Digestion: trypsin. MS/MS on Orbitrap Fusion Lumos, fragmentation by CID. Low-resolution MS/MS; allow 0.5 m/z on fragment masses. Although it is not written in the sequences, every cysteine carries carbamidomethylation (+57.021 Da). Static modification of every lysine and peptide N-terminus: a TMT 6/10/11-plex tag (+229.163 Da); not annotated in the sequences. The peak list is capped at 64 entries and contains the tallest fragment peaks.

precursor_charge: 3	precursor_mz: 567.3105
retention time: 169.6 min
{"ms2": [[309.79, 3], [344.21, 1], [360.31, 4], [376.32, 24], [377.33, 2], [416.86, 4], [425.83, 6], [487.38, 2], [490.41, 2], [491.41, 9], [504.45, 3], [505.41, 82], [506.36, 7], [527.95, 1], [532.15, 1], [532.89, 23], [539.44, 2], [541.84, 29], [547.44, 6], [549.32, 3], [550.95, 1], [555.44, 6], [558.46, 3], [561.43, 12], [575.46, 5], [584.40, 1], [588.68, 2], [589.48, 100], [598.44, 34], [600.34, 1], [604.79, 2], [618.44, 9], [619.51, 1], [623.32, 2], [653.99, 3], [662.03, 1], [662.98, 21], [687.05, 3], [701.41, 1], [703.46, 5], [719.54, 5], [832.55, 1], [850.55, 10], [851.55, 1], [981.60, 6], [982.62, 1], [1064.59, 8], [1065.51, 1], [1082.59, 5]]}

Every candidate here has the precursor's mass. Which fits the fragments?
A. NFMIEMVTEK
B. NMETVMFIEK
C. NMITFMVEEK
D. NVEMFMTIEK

Candidate D: NVEMFMTIEK.

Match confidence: very strong, 99%
Interpreted peaks: 309.79 = y3²⁺, 360.31 = y4²⁺, 376.32 = y1, 377.33 = y1 isotope, 487.38 = y2-H2O, 491.41 = b6²⁺, 505.41 = y2, 506.36 = y2 isotope, 532.89 = b7-H2O²⁺, 541.84 = b7²⁺, 555.44 = b3-NH3, 561.43 = precursor-H2O³⁺, 589.48 = b8-H2O²⁺, 598.44 = b8²⁺, 618.44 = y3, 619.51 = y3 isotope, 653.99 = b9-H2O²⁺, 662.98 = b9²⁺, 703.46 = b4, 719.54 = y4, 850.55 = y5 or b5, 981.60 = b6, 982.62 = b6 isotope, 1064.59 = b7-H2O, 1065.51 = b7-H2O isotope, 1082.59 = b7